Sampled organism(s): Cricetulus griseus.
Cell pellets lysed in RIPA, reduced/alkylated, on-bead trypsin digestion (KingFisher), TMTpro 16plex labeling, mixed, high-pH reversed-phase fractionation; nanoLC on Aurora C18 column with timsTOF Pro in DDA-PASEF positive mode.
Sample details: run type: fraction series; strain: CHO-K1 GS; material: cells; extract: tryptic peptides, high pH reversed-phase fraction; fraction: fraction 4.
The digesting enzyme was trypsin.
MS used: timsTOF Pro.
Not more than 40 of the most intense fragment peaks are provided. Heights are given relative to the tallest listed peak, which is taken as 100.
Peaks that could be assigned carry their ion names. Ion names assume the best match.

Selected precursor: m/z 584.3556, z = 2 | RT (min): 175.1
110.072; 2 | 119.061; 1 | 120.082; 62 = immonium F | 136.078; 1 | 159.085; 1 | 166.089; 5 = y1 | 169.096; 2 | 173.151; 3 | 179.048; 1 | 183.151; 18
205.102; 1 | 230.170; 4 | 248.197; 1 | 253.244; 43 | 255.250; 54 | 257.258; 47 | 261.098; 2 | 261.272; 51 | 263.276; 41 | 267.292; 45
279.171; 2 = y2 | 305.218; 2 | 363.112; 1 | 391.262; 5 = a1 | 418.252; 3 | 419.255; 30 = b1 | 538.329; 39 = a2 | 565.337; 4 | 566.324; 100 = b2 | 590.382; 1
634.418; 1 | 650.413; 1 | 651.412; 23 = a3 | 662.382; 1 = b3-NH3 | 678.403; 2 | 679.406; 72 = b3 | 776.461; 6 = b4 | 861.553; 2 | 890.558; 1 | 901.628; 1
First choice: (tmtpro)-NFLPILF
Confidence in the match: 98%
Chemical formula: C53[13C]7H91N9[15N]2O12; Bond coverage: 6 of 6; Specificity: one end was not made by the enzyme